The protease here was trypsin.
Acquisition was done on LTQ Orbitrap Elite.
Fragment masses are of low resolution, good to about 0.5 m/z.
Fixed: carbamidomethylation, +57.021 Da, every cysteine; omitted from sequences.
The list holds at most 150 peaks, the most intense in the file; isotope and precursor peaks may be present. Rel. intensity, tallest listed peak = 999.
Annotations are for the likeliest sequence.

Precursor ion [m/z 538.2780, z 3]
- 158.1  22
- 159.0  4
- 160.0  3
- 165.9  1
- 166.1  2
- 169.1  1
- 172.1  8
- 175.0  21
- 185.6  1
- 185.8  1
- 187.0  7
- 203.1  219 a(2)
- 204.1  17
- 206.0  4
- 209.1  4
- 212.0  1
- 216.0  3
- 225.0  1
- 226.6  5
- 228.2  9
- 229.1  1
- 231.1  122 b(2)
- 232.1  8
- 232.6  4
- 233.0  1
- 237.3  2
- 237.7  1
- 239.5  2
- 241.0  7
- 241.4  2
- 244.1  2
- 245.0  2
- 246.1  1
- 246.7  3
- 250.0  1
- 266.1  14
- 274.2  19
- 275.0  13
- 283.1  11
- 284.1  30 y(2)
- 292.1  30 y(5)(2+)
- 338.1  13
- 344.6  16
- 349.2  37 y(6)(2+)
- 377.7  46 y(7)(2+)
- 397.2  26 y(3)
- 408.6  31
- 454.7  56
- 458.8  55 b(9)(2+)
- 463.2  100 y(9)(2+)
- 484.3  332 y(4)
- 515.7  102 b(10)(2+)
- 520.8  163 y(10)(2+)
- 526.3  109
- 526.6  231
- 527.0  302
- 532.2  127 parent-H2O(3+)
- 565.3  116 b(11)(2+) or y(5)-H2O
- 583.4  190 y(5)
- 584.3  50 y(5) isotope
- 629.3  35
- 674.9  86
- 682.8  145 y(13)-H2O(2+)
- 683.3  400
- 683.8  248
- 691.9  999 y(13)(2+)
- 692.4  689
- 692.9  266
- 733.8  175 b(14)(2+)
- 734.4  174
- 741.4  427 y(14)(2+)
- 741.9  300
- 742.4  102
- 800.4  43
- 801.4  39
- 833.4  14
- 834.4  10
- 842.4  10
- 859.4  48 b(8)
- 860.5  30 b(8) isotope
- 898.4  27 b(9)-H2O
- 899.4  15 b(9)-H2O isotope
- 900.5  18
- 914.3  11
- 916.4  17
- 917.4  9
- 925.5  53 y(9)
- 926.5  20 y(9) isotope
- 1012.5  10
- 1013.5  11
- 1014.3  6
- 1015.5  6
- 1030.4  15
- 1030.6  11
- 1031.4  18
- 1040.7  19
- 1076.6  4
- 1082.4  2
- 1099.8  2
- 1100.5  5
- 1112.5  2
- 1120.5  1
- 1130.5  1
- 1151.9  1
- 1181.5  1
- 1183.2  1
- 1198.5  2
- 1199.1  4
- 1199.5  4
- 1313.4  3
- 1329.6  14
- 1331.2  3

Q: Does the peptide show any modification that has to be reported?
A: No, none to report.

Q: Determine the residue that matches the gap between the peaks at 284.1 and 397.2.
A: The separation is 113.1, consistent with leucine or isoleucine (L/I) at residue mass 113.1.

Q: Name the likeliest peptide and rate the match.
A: MVSRVDGNGNVSIHK
Confidence in the match: 99%
Lower-ranked matches: nothing close

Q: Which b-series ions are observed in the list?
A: b2, b8, b9, b10 and b14.

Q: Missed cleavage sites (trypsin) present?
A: 1 skipped, after R4.

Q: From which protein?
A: Pyridine nucleotide-disulfide oxidoreductase (BAE27_00795, A0A1E7YRJ4), residues 65 to 79; the same sequence is also encoded elsewhere (other genes: 1).

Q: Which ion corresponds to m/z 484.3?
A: For m/z 484.3, the assignment is y(4): the last 4 residues (SIHK), charge 1+.